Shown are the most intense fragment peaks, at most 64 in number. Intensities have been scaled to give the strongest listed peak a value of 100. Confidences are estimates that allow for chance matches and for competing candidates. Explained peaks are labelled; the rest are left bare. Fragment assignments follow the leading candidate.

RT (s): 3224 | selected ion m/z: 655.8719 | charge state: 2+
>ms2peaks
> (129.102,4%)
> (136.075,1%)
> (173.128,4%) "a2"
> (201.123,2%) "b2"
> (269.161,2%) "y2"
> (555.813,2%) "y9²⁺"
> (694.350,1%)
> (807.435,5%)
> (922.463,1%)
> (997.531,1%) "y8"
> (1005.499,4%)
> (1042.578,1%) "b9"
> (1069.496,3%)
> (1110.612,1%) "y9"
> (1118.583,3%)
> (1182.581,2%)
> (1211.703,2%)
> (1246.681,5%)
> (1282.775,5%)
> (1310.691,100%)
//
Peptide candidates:
1. SLIEDIDKKHL (prob. 85%)
Molecular formula: C58H99N15O19
Theoretical neutral mass: 1309.7242 Da
Error: +3.9 ppm
Matched intensity: 8%
Bonds covered: 3 of 10
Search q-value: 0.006
Species: Homo sapiens

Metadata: The sample comes from Homo sapiens. Conditions of this sample: run type: fraction series; strain: SK-N-MC expressing HLA-A*02:01; material: cells; health: Ewing sarcoma; treatment: untreated; extract: HLA class I peptides (bb7.2 immunoprecipitation); fraction: 3. Prep note: protease digestion skipped. These spectra were measured on Orbitrap Fusion.